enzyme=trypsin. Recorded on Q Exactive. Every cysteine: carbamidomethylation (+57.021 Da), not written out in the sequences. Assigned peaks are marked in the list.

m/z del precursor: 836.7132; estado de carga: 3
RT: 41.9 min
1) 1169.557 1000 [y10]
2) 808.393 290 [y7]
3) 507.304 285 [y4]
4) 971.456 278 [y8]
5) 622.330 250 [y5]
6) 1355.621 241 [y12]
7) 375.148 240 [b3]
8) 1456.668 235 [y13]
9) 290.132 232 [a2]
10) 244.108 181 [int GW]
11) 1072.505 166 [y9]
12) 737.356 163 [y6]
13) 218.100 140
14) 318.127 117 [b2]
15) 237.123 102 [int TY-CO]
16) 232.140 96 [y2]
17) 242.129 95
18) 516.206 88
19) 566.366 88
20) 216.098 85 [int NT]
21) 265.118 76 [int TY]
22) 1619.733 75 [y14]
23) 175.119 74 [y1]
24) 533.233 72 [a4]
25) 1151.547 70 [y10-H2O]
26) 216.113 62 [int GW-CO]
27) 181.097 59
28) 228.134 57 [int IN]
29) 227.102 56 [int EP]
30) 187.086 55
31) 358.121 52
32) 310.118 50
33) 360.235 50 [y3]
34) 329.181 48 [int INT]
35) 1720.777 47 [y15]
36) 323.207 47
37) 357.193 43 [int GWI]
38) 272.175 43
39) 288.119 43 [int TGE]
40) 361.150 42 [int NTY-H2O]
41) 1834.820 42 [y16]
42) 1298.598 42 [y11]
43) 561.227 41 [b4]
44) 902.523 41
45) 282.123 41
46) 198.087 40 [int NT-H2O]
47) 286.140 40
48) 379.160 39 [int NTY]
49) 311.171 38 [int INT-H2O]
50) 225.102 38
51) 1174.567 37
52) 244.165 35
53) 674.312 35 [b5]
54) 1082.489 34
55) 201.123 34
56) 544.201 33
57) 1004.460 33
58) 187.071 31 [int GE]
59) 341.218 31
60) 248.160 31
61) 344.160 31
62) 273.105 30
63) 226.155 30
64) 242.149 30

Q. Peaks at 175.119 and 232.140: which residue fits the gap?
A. The step is 57.021; glycine (G) has residue mass 57.021 and matches it.

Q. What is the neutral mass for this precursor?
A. Using (m/z − 1.00728) × 3, the mass is 2507.118 Da.

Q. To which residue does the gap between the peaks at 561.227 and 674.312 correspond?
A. The separation is 113.085, consistent with leucine or isoleucine (L/I) at residue mass 113.084.

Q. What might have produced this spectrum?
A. WMGWINTYTGEPTYADDFKGR
Posterior probability: 0.99
Close rivals: none in contention

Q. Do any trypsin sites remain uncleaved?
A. It contains 1, located after K19.

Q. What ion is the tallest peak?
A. The signal at m/z 1169.557 is annotated y10: the last 10 residues (PTYADDFKGR), charge 1+.